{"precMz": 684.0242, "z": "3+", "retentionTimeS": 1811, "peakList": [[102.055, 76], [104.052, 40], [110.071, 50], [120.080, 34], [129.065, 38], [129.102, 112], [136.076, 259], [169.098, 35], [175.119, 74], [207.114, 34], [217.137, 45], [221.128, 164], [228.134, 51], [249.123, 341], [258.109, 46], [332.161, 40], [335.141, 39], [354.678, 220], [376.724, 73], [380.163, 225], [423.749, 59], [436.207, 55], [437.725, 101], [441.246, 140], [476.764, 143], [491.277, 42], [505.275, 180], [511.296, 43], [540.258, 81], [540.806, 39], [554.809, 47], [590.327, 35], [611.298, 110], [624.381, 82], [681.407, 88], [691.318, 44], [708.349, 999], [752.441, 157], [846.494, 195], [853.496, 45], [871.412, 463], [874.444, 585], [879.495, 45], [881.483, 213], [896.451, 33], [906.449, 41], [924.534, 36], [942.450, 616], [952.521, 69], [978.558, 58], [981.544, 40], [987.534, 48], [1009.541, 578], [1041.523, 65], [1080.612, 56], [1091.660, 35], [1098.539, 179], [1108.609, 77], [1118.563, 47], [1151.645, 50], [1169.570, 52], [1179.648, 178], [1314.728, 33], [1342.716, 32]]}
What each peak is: {"175.119": "y1", "540.258": "y4", "611.298": "y5", "708.349": "y6", "354.678": "y6++", "871.412": "y7", "436.207": "y7++", "942.450": "y8", "1041.523": "y9", "1098.539": "y10", "1169.570": "y11", "511.296": "b5", "624.381": "b6", "681.407": "b7", "752.441": "b8", "376.724": "b8++", "881.483": "b9", "441.246": "b9++", "952.521": "b10", "476.764": "b10++", "1009.541": "b11", "505.275": "b11++", "1108.609": "b12", "554.809": "b12++", "1179.648": "b13", "590.327": "b13++", "1342.716": "b14", "691.318": "y6-NH3", "981.544": "a11", "1080.612": "a12", "1151.645": "a13", "129.065": "internal GA", "169.098": "internal PA", "228.134": "internal AGV", "258.109": "internal GAE", "332.161": "internal AYP", "102.055": "immonium E", "104.052": "immonium M", "136.076": "immonium Y"}
Peptide: GRPSLLGAEAGVAYPAYMAR, very strong, 99%
Mods: none
Elemental formula: C91H144N26O26S
Theoretical neutral mass: 2049.0466 Da
Precursor mass error: +2.0 ppm
Bond coverage: 13 of 19
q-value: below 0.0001
Protein: Uncharacterized protein (Amuc_1985, B2UNT0)

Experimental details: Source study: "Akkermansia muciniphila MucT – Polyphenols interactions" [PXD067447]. Organism(s): Akkermansia muciniphila ATCC BAA-835. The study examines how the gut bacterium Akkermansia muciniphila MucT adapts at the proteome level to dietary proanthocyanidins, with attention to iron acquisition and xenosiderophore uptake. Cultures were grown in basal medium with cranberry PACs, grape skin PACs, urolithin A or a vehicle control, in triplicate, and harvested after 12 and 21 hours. enzyme=trypsin. MS2 spectra: HCD, acquired on Orbitrap Exploris 480.